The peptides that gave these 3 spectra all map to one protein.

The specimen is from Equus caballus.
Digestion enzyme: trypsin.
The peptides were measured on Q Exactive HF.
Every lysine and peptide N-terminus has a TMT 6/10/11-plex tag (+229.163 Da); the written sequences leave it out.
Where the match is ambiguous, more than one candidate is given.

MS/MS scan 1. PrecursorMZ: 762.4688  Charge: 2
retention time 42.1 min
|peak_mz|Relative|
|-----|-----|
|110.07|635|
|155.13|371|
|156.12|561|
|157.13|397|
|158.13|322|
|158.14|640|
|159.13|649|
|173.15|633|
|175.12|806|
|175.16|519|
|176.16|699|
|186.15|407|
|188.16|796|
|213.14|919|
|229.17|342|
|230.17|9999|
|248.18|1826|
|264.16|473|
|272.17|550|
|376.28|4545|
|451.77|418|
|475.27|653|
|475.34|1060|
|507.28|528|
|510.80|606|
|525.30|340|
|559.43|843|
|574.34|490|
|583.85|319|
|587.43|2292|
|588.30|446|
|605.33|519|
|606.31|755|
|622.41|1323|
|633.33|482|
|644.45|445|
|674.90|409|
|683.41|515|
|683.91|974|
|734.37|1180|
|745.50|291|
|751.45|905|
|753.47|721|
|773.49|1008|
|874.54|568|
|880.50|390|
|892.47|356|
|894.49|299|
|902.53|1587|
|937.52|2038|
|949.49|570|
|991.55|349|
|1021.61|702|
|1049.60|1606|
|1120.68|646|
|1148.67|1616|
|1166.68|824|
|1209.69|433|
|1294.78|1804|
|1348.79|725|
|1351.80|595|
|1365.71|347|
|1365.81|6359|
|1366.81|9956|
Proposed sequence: KGEEFVK
Conf.: 99%
Fragment assignments: [(230.17, "cleaved tag"), (376.28, "y1"), (451.77, "b4++"), (475.34, "y2"), (525.30, "b5++"), (559.43, "a1"), (587.43, "b1"), (622.41, "y3"), (644.45, "b2"), (745.50, "a3"), (751.45, "y4"), (753.47, "prec-H2O++"), (773.49, "b3"), (874.54, "a4"), (880.50, "y5"), (902.53, "b4"), (937.52, "y6"), (1021.61, "a5"), (1049.60, "b5"), (1120.68, "a6"), (1148.67, "b6")]

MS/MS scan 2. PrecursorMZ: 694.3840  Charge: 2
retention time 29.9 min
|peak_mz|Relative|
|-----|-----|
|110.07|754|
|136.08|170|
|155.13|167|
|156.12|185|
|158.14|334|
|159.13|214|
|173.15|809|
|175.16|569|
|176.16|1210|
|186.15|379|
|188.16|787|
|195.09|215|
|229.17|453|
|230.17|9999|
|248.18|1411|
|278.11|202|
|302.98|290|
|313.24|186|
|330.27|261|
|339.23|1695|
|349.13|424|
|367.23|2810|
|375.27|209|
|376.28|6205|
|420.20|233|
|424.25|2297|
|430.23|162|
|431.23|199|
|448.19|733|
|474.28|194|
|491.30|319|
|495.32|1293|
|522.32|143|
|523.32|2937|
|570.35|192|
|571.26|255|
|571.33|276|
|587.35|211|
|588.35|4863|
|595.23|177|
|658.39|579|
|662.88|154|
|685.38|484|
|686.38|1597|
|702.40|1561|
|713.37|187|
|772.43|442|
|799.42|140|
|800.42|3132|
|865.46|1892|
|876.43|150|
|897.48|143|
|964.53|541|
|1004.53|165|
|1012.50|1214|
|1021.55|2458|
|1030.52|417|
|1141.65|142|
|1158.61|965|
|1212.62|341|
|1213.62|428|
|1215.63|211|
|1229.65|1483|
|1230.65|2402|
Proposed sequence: HGVYNPDK
Conf.: 99%
Fragment assignments: [(110.07, "imm. H"), (136.08, "imm. Y"), (230.17, "cleaved tag"), (278.11, "internal YN"), (339.23, "a1"), (367.23, "b1"), (376.28, "y1"), (424.25, "b2"), (474.28, "y2-NH3"), (491.30, "y2"), (495.32, "a3"), (523.32, "b3"), (570.35, "y3-H2O"), (571.33, "y3-NH3"), (588.35, "y3"), (658.39, "a4"), (686.38, "b4"), (702.40, "y4"), (772.43, "a5"), (800.42, "b5"), (865.46, "y5"), (897.48, "b6"), (964.53, "y6"), (1004.53, "y7-NH3"), (1012.50, "b7"), (1021.55, "y7")]

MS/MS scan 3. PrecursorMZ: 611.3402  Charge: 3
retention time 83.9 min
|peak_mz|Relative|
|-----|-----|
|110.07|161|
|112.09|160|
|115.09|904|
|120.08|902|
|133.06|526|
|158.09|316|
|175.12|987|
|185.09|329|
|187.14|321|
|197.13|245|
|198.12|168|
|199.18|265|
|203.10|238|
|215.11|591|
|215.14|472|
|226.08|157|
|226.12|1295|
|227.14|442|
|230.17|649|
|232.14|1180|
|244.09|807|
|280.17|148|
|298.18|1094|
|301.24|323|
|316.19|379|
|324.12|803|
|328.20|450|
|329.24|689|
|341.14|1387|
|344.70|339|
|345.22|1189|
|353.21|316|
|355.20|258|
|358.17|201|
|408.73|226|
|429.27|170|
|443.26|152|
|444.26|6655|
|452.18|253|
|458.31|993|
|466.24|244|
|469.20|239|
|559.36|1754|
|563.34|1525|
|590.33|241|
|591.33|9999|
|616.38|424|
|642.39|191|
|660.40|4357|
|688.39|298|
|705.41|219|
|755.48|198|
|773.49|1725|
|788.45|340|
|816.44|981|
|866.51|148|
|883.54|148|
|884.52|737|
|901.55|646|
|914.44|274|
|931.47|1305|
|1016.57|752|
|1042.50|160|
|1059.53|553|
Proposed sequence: VDFPQDQLTTLIGR
Conf.: 99%
Fragment assignments: [(112.09, "imm. R-NH3"), (120.08, "imm. F"), (158.09, "y1-NH3"), (175.12, "y1"), (185.09, "internal TT-H2O"), (187.14, "internal LT-CO"), (197.13, "internal LT-H2O"), (198.12, "internal PQ-CO"), (203.10, "internal TT"), (215.11, "y2-NH3"), (215.14, "internal LT"), (226.12, "internal PQ"), (230.17, "cleaved tag"), (232.14, "y2"), (244.09, "internal QD"), (298.18, "internal LTT-H2O"), (301.24, "a1"), (316.19, "internal LTT"), (328.20, "y3-NH3"), (329.24, "b1"), (341.14, "internal PQD"), (345.22, "y3"), (429.27, "internal LTTL"), (444.26, "b2"), (458.31, "y4"), (469.20, "internal PQDQ"), (559.36, "y5"), (563.34, "a3"), (591.33, "b3"), (642.39, "y6-H2O"), (660.40, "y6"), (688.39, "b4"), (755.48, "y7-H2O"), (773.49, "y7"), (788.45, "a5"), (816.44, "b5"), (883.54, "y8-H2O"), (884.52, "y8-NH3"), (901.55, "y8"), (914.44, "b6-NH3"), (931.47, "b6"), (1016.57, "y9"), (1042.50, "b7-NH3"), (1059.53, "b7")]

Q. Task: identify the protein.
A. Malate dehydrogenase (MDH2, F6TYW4).

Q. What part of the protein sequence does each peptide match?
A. HGVYNPDK (158-165), VDFPQDQLTTLIGR (216-229), KGEEFVK (329-335).

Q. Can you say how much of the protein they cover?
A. 29 of 338 residues covered (9%).